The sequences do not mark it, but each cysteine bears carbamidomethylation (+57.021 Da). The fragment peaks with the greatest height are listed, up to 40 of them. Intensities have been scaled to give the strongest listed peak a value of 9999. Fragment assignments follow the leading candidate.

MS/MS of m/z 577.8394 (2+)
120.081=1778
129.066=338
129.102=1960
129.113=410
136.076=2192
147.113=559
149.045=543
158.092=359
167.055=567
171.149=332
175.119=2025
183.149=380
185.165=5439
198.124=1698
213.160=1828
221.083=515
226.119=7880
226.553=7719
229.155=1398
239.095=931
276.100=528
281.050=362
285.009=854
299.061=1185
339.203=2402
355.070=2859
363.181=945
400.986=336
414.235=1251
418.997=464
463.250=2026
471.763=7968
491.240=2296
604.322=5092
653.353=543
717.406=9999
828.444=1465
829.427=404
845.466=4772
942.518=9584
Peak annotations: 129.113 [imm(R)], 158.092 [y1-NH3], 175.119 [y1], 185.165 [a2], 198.124 [int(PQ-CO)], 213.160 [b2], 226.119 [int(PQ)], 339.203 [int(PQI)], 363.181 [y3], 463.250 [y8-NH3^2], 471.763 [y8^2], 491.240 [y4], 604.322 [y5], 717.406 [y6], 828.444 [y7-NH3], 845.466 [y7], 942.518 [y8]
Best match: IVPQIIQGMR
Certainty: 99%
Competing matches: none
Modified residues: none; Formula: C51H91N15O13S; Cleavages seen: 7 of 9; Taxon: Fervidobacterium changbaicum; Precursor neutral mass: 1153.664 Da; Order not fixed by the main ion series: I1-V2, G8-M9

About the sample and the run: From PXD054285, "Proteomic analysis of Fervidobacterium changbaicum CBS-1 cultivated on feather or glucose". Sample source (organism): Fervidobacterium changbaicum. Sample conditions: strain: CBS-1; genome: CP026721. Protein cleavage by trypsin. Instrument | Orbitrap Exploris 480.